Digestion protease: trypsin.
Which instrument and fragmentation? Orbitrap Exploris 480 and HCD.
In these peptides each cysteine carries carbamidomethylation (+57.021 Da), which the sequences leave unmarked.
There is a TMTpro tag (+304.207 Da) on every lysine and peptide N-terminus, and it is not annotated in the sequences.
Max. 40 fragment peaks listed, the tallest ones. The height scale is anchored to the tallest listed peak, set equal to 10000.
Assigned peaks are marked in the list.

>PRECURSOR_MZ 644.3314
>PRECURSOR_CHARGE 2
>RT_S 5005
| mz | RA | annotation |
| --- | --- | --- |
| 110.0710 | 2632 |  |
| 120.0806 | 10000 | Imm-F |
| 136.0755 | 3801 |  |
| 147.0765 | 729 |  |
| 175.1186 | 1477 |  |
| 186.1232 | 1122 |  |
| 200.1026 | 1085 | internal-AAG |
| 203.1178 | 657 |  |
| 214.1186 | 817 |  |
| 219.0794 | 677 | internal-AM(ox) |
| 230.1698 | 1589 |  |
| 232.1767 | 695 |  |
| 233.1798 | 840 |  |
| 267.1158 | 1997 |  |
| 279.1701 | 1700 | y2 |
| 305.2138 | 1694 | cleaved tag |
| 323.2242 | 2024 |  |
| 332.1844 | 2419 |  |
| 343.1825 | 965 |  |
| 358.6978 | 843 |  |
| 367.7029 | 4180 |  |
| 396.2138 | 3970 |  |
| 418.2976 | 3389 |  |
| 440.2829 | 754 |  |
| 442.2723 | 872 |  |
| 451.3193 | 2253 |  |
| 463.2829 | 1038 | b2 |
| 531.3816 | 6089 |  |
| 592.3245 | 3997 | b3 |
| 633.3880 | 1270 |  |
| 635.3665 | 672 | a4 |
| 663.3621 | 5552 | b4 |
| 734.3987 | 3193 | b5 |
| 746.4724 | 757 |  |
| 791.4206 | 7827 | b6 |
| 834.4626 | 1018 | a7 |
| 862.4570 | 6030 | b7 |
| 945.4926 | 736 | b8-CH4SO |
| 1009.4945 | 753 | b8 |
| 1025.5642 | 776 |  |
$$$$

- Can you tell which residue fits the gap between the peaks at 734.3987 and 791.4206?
  The two peaks differ by 57.0219; this matches glycine (G), residue mass 57.0215.

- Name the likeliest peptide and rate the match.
  GTEAAGAM(ox)FL
Assignment confidence: 99%